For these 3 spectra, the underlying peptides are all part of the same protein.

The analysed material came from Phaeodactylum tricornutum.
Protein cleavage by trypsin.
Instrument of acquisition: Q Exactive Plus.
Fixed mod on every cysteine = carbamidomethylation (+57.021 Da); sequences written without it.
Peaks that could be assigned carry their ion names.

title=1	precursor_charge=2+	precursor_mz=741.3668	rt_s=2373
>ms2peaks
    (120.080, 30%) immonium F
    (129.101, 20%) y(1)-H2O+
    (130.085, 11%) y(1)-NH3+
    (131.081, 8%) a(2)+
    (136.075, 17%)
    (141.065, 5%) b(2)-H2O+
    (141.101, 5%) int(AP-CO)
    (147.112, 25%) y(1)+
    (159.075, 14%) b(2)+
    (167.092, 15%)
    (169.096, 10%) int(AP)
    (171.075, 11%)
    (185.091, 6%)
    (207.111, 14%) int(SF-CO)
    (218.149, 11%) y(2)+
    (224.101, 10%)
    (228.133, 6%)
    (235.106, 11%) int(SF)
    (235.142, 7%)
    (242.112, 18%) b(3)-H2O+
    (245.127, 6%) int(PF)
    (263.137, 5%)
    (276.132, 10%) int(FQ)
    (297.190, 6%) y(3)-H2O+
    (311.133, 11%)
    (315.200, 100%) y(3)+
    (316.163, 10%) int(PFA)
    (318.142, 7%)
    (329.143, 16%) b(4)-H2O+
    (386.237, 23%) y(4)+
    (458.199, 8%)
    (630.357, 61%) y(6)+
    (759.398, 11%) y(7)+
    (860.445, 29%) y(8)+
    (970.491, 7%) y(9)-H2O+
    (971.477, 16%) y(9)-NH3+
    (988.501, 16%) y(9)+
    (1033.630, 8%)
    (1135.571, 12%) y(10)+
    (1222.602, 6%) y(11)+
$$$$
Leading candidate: GTTSFQTEPFAPAK
Assignment confidence: confident

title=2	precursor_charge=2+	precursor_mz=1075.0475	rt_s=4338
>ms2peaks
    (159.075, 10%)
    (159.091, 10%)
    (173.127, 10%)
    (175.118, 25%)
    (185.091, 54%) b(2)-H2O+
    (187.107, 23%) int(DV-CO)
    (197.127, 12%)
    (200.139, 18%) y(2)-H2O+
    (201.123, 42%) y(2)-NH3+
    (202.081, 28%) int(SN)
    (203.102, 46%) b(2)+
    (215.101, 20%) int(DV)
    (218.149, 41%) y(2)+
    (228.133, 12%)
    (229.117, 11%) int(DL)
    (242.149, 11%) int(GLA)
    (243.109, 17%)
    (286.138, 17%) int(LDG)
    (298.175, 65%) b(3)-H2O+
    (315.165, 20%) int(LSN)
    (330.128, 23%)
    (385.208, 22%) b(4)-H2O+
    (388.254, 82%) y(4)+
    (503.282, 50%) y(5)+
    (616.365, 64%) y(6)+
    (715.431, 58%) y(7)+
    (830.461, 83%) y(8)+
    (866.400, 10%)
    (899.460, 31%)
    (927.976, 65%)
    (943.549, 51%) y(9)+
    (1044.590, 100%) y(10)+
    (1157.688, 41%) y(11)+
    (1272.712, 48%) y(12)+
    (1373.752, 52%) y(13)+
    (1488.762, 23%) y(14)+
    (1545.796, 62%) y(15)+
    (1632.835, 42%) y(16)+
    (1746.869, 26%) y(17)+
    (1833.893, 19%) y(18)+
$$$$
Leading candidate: TTLSNSGDTDLTIDVLDGLAK
Assignment confidence: confident

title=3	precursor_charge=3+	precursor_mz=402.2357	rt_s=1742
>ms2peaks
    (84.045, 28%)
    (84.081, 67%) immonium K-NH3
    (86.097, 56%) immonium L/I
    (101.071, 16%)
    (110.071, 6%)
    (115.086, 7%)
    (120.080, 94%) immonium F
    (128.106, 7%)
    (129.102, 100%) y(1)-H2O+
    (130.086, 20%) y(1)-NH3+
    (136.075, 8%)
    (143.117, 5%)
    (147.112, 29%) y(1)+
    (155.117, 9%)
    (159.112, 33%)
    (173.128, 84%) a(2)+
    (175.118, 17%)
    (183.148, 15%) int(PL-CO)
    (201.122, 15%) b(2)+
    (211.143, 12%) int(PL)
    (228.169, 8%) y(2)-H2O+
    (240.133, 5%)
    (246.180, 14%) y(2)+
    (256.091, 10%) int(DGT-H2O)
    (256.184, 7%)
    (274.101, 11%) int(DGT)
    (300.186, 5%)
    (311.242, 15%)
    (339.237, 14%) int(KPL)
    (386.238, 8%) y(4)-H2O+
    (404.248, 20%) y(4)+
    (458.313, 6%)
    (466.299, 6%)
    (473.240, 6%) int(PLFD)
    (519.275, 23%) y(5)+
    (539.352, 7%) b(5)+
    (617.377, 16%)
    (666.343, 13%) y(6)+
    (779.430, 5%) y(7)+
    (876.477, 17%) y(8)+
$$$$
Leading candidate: TVKPLFDGTVK
Assignment confidence: confident

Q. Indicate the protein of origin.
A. Uncharacterized protein (PHATRDRAFT_54686, B7G2A6).

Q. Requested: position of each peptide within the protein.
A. GTTSFQTEPFAPAK (171-184), TTLSNSGDTDLTIDVLDGLAK (243-263), TVKPLFDGTVK (444-454).

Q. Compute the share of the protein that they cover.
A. The peptides cover 46 of the 1226 residues, i.e. 4%.